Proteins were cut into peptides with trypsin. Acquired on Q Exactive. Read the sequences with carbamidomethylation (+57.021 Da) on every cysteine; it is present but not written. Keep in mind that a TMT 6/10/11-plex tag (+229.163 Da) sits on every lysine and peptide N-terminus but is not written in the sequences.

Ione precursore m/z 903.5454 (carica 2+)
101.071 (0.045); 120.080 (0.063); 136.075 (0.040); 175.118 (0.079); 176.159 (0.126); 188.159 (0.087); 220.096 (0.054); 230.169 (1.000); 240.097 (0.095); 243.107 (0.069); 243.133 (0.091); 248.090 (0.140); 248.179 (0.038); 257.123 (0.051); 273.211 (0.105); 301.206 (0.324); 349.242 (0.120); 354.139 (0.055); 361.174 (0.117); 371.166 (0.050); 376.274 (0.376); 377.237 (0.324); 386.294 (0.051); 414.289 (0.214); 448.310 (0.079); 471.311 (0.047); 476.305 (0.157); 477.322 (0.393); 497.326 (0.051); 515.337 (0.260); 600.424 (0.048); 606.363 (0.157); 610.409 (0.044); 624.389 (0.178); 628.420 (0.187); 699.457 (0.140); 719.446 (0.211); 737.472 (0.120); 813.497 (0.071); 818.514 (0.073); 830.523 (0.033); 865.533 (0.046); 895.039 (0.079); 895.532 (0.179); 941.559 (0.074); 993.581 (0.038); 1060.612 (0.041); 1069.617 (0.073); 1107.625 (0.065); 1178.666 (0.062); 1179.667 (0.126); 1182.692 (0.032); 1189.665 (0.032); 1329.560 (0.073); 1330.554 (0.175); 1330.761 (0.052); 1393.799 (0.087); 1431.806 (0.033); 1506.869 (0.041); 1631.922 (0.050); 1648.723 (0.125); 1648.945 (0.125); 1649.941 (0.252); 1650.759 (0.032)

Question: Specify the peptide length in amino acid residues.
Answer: A total of 12 residues.

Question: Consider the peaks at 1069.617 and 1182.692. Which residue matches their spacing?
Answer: The residue matching the gap of 113.075 is leucine or isoleucine (L/I), residue mass 113.084.

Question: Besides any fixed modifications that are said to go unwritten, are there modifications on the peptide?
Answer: No modifications to list.

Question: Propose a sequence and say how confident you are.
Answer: ALTLANQQLFTK
How sure: firm
Alternatives: nothing close

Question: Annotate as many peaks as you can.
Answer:
101.071 Imm-Q
120.080 Imm-F
230.169 cleaved tag
273.211 a1
301.206 b1
371.166 NQQ internal
376.274 y1
386.294 a2
414.289 b2
477.322 y2
497.326 b3-H2O
515.337 b3
600.424 a4
610.409 b4-H2O
624.389 y3
628.420 b4
699.457 b5
737.472 y4
813.497 b6
865.533 y5
941.559 b7
993.581 y6
1069.617 b8
1107.625 y7
1178.666 y8
1182.692 b9

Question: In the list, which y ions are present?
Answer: y1, y2, y3, y4, y5, y6, y7 and y8.

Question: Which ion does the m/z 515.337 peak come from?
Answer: Ion: b3. m/z: 515.337. Corresponds to the first 3 residues (ALT), charge 1+.